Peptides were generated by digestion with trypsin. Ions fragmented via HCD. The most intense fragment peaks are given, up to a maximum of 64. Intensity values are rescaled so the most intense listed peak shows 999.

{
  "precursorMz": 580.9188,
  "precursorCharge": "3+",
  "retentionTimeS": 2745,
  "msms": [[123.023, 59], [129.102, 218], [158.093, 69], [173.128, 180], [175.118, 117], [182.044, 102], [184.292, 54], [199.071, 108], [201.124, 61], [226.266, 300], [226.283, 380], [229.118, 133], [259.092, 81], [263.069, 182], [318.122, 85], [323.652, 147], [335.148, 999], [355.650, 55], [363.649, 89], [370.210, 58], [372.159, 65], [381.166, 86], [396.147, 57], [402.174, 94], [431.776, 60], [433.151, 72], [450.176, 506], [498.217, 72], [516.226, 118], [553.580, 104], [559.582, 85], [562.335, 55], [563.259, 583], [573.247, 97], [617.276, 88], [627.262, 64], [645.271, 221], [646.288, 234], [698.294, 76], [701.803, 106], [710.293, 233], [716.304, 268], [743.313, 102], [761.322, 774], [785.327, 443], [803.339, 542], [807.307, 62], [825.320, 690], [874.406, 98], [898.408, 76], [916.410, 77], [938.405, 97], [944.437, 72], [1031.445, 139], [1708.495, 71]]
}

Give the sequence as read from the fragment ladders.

Neutral mass 1739.735 Da (precursor m/z 580.9188, 3+).

y ladder from the C-terminus, baseline water + proton = 19.018:
y1 175.118: +156.100 = R
y2 335.148: +160.030 = C(+57.02)
y3 450.176: +115.028 = D
y4 563.259: +113.083 = L/I
y5 710.293: +147.034 = M(+15.99)
y6 825.320: +115.027 = D
y7 938.405: +113.085 = L/I
Step from the final y ion to the whole peptide (MH+): 802.34 = unidentified residues

b ions: N-terminus first, starting mass one proton (1.007):
b ion 516.226: +515.219 = unidentified residues
b ion 645.271: +129.045 = E
b ion 716.304: +71.033 = A
b ion 803.339: +87.035 = S
b ion 1031.445: +228.106 = a gap that may be D + L/I, or E + V, or M + P (this step gives no order)

These steps get as far as <gap 515.219>EASLDM[+15.9949]LDC[+57.0215]R, leaving the gaps open. Mass does not tell L from I, so L stands for either.

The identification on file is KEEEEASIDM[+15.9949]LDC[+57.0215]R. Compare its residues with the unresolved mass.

515.219: KEEE, 515.223 by calculation
Calculated mass 1739.734 Da; observed 1739.735 Da.

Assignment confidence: secure
Fragment ions: y1-NH3+ (158.093) | int. SI-CO (173.128) | y1+ (175.118) | int. SI (201.124) | int. ID (229.118) | int. EE (259.092) | int. DM[+15.9949] (263.069) | y2-NH3+ (318.122) | y5-CH4SO++ (323.652) | y2+ (335.148) | y5++ (355.650) | b7++ (402.174) | y3-NH3+ (433.151) | y3+ (450.176) | b4-H2O+ (498.217) | b4+ (516.226) | precursor-CH4SO+++ (559.582) | y4+ (563.259) | a5+ (617.276) | b5-H2O+ (627.262) | b5+ (645.271) | b11++ (646.288) | b6-H2O+ (698.294) | y5+ (710.293) | b6+ (716.304) | y6-CH4SO+ (761.322) | b7-H2O+ (785.327) | b7+ (803.339) | y6-H2O+ (807.307) | y6+ (825.320) | y7-CH4SO+ (874.406) | b8-H2O+ (898.408) | y7+ (938.405) | b9+ (1031.445)